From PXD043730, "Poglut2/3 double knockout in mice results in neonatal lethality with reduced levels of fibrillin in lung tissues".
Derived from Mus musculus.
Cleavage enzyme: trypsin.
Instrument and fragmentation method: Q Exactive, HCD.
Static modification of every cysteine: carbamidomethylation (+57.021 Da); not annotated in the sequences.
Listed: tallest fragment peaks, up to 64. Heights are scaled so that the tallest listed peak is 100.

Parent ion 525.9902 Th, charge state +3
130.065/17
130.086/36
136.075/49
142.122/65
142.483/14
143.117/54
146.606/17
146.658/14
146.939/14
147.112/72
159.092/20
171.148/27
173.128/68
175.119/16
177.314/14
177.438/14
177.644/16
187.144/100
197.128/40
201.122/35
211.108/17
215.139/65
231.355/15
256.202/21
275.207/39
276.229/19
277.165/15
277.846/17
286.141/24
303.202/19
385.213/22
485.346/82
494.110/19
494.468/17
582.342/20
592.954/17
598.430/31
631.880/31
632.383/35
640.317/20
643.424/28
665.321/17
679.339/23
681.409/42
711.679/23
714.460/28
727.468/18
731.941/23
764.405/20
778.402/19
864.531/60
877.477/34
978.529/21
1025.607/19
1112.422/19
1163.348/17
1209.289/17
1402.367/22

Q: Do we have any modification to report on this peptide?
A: No reportable modification.

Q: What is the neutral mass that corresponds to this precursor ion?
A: Evaluating 3 × (m/z − 1.00728) gives 1574.949 Da.

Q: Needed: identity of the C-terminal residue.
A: Lysine (K).

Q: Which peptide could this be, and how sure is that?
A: ITVVDALHEIPLKK
Match probability: 99%

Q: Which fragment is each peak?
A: 147.11 y1, 275.21 y2, 485.35 y4, 598.43 y5, 727.47 y6, 864.53 y7, 582.34 y10^2, 631.88 y11^2, 681.41 y12^2, 731.94 y13^2, 215.14 b2, 978.53 b9, 130.09 y1-NH3, 197.13 b2-H2O, 187.14 a2, 173.13 int TV-CO, 201.12 int TV, 286.14 int VDA, 632.38 y11^2 M+1

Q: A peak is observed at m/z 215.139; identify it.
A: At m/z 215.139 the ion is b2, which denotes the first 2 residues (IT), charge 1+.

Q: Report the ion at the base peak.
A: It is a2 at m/z 187.144: the first 2 residues (IT), charge 1+, minus CO.

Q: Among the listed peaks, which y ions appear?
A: y1, y2, y4, y5, y6, y7, y10, y11, y12 and y13.